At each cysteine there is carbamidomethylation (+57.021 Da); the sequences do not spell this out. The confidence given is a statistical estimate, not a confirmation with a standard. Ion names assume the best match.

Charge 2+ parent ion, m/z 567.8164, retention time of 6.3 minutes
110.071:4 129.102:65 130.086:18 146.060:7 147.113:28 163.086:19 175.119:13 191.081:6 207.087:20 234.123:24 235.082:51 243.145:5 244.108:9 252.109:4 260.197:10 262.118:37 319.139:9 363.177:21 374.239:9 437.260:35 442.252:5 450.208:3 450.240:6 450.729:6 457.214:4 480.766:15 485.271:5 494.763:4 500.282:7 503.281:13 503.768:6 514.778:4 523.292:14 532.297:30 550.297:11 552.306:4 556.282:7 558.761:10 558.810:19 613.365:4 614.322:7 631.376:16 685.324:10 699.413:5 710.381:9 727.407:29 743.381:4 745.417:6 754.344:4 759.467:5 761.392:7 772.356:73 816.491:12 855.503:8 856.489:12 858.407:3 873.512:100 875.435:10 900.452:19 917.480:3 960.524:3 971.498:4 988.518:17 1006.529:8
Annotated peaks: 147.11 y1, 260.20 y2, 374.24 y3, 503.28 y4, 631.38 y5, 759.47 y6, 816.49 y7, 873.51 y8, 437.26 y8²⁺, 532.30 y9²⁺, 262.12 b2, 319.14 b3, 761.39 b7, 875.44 b8, 988.52 b9, 494.76 b9²⁺, 129.10 y1-H2O, 130.09 y1-NH3, 485.27 y4-H2O, 613.37 y5-H2O, 855.50 y8-H2O, 856.49 y8-NH3, 523.29 y9-H2O²⁺, 244.11 b2-H2O, 743.38 b7-H2O, 858.41 b8-NH3, 971.50 b9-NH3, 234.12 a2, 960.52 a9, 558.81 parent-H2O²⁺, 243.15 int GGK, 500.28 int KKEN
Candidate peptides:
#1 AW(kyn)GGKKENLK [fairly confident, 90%]
Theoretical neutral mass: 1133.6193 Da | Mass error: -0.9 ppm | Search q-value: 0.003 | Source protein: Fructose-bisphosphate aldolase A (ALDOA, P04075) | Location: 313-322 | Protein's organism: Homo sapiens | Precursor neutral mass: 1133.618 Da | Order taken from the database: none

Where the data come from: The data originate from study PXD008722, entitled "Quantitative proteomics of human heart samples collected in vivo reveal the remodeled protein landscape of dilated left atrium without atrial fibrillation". The sample under study is from Homo sapiens. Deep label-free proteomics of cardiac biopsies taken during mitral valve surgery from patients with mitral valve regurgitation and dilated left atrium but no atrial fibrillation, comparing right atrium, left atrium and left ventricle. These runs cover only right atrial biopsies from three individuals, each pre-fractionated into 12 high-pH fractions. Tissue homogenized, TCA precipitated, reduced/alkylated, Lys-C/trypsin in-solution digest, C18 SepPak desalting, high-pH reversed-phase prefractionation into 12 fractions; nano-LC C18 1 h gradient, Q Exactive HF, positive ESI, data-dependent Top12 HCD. Experimental condition: material: right atrium biopsy; clinical group: mitral valve regurgitation; fraction: 3. Proteins were digested with trypsin. Acquired with HCD fragmentation.